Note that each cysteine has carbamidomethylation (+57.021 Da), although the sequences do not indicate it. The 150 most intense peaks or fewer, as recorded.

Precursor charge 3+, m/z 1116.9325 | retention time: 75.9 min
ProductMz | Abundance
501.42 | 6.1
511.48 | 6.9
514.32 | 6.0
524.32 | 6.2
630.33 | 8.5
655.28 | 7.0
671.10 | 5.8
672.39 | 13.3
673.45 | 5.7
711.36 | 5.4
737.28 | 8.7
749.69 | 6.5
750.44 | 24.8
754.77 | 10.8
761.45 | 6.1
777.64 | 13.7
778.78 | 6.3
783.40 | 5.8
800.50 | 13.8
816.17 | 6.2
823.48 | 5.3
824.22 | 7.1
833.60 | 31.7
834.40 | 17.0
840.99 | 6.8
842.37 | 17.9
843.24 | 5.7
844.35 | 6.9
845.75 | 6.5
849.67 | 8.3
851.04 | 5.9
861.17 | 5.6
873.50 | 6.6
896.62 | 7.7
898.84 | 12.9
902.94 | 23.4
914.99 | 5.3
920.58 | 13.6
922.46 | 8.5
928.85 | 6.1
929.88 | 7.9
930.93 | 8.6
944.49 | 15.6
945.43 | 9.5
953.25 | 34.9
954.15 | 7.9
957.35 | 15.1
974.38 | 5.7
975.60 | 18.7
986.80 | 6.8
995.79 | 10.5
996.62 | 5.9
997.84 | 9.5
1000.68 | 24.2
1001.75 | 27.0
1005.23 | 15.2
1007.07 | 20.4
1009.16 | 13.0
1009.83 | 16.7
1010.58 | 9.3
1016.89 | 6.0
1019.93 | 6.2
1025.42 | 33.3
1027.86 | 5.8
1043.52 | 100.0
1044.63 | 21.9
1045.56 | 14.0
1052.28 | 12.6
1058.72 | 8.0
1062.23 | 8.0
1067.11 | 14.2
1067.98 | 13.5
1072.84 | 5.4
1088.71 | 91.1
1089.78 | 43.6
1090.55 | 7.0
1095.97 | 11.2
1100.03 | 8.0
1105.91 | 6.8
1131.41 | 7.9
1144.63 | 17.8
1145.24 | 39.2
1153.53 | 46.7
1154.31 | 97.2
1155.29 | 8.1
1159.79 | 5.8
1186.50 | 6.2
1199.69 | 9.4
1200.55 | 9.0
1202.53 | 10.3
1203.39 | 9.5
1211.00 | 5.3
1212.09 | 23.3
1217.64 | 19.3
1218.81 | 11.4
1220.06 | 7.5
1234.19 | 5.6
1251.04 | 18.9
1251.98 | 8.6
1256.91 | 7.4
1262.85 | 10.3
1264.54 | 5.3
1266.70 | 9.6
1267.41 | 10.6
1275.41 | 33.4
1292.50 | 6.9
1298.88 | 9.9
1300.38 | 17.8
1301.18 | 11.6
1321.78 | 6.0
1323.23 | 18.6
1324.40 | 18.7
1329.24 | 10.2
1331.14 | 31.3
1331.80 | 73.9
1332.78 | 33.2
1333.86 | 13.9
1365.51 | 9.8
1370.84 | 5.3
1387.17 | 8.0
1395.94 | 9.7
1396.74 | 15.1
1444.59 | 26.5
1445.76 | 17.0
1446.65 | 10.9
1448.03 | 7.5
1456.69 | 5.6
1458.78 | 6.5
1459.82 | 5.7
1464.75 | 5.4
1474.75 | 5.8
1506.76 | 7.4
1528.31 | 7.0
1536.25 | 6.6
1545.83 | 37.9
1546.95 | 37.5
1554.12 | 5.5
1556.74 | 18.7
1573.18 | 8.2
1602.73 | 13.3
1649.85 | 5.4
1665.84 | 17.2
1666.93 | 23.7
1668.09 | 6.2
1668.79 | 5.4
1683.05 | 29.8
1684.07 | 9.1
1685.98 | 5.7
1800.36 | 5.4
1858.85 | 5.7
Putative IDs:
1. AMENLLQKDPSINVIHTINEPAAVGAYQALK [99%]
Modifications: none
Calculated mass: 3347.7548 Da
Share of listed intensity explained: 40%
Bond coverage: 15 of 30
Measured neutral mass: 3347.776 Da
Order not shown by the fragments: A1-L5, K8-D9, P10-I12, N13-V14, P21-A22, G25-K31
Annotated peaks: 672.39 -> b6 | 673.45 -> b6 M+1 | 750.44 -> y7 | 754.77 -> b20^3+ | 777.64 -> b14^2+ | 783.40 -> b7-NH3 | 800.50 -> b7 | 849.67 -> y8 | 898.84 -> y17^2+ | 920.58 -> y9 | 953.25 -> b17^2+ | 1000.68 -> b18-H2O^2+ or y28-H2O^3+ | 1005.23 -> y19^2+ | 1009.83 -> b18^2+ | 1043.52 -> b9 | 1044.63 -> b9 M+1 | 1088.71 -> y11 | 1089.78 -> y11 M+1 | 1153.53 -> y22^2+ | 1199.69 -> y12-H2O or a11 | 1217.64 -> y12 | 1218.81 -> y12 M+1 | 1275.41 -> y24^2+ | 1300.38 -> b24^2+ | 1331.80 -> y13 | 1332.78 -> y13 M+1 | 1395.94 -> y26^2+ | 1545.83 -> y15 | 1546.95 -> y15 M+1 | 1649.85 -> b15-NH3 | 1666.93 -> b15 | 1668.09 -> b15 M+1 | 1683.05 -> y16 | 1684.07 -> y16 M+1

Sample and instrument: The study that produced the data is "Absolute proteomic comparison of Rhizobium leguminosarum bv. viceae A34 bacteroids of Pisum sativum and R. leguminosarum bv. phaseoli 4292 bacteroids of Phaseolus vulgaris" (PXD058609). Sample conditions: material: root nodule bacteroids. Cleaved with trypsin. Fragmentation was carried out by CID, with LTQ Orbitrap as the instrument. Low-resolution MS/MS; allow 0.5 m/z on fragment masses.